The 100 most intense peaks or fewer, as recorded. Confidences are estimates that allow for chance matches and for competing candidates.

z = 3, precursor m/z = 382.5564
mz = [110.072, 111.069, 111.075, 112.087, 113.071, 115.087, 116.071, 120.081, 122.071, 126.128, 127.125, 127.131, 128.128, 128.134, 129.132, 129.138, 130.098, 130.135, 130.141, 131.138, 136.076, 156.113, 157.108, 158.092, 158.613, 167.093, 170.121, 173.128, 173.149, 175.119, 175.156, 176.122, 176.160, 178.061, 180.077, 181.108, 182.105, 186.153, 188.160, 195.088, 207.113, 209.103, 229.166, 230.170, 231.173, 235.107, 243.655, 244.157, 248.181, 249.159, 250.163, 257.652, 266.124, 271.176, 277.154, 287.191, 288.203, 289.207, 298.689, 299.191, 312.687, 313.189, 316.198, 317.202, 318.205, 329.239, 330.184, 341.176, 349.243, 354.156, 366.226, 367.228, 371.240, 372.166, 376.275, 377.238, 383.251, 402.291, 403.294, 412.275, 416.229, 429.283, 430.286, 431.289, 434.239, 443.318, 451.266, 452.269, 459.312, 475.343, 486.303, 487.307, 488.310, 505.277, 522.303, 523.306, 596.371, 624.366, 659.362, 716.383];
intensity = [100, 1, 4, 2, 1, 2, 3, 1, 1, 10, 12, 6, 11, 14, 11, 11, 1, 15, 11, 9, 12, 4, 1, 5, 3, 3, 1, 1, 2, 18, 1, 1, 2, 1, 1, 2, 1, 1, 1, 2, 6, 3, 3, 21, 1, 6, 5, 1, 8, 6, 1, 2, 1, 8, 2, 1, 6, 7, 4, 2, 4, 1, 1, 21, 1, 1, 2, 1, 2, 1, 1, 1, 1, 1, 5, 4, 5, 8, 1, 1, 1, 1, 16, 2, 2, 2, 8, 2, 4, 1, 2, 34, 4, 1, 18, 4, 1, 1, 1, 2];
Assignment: [+229.1629]-SLGHAYIR [99%]
PTMs: a TMT 6/10/11-plex tag on the N-terminus; Mass error: -7.2 ppm; Explained intensity: 85%
Ion assignments: immonium H 110.072, immonium H isotope 111.075, immonium R-NH3 112.087, reporter ion 126.128, reporter ion 127.125, reporter ion 127.131, reporter ion 128.128, reporter ion 128.134, reporter ion 129.132, reporter ion 129.138, reporter ion 130.135, reporter ion 130.141, reporter ion 131.138, immonium Y 136.076, y1-H2O 157.108, y1-NH3 158.092, int GH-CO 167.093, y1 175.119, y1 isotope 176.122, int HA-CO 181.108, int GH 195.088, int AY-CO 207.113, int HA 209.103, whole tag 230.170, whole tag isotope 231.173, int AY 235.107, int YI-CO 249.159, int YI-CO isotope 250.163, int GHA 266.124, y2-NH3 271.176, int YI 277.154, y2 288.203, a1 289.207, b4(2+) 312.687, b4(2+) isotope 313.189, b1 317.202, b1 isotope 318.205, y5(2+) 330.184, int HAY 372.166, a2 402.291, a2 isotope 403.294, b2-H2O 412.275, b2 430.286, b2 isotope 431.289, y3-NH3 434.239, y3 451.266, y3 isotope 452.269, a3 459.312, b3 487.307, b3 isotope 488.310, y4-NH3 505.277, y4 522.303, y4 isotope 523.306, a4 596.371, b4 624.366, y5 659.362, y6 716.383

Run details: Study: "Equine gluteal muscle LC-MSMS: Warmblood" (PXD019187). The analysed material came from Equus caballus. Experimental condition: strain: Warmblood; material: gluteus medius muscle; mixed groups: myofibrillar myopathy and control horses in one TMT10 set; extract: RIPA buffer protein extract, tryptic peptides. Digest: trypsin. Instrument for these spectra: Q Exactive HF.